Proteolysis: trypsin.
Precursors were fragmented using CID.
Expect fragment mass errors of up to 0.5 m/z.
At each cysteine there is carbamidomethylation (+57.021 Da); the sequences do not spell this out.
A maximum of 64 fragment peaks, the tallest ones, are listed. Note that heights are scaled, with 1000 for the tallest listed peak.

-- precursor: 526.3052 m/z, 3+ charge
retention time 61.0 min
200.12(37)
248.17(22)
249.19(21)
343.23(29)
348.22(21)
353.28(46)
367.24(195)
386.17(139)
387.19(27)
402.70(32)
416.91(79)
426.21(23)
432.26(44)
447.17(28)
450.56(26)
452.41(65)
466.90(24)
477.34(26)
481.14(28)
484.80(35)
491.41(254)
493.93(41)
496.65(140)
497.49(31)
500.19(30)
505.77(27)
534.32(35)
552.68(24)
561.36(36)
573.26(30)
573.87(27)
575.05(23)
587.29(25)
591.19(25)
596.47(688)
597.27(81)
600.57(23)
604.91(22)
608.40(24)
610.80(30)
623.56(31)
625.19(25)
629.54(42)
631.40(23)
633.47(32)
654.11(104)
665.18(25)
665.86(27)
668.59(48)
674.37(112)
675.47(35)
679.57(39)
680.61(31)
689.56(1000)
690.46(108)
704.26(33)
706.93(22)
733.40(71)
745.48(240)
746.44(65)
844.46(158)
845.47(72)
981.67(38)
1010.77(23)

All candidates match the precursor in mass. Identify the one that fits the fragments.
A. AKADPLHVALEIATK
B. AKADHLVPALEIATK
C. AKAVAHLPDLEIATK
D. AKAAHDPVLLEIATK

(A)
The number of matched b and y ions is 20 for A, 15 for B, 12 for C and 11 for D.

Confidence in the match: very high, 99%
Fragment annotation: 200.12 is b2, 248.17 is y2, 367.24 is b7++, 386.17 is b4, 387.19 is b4 M+1, 432.26 is y4, 491.41 is y9++, 496.65 is y14-H2O+++, 561.36 is y5, 573.26 is b11++, 596.47 is y11++, 654.11 is y12++, 674.37 is y6, 675.47 is y6 M+1, 689.56 is y13++, 733.40 is b7, 745.48 is y7, 746.44 is y7 M+1, 844.46 is y8, 845.47 is y8 M+1, 981.67 is y9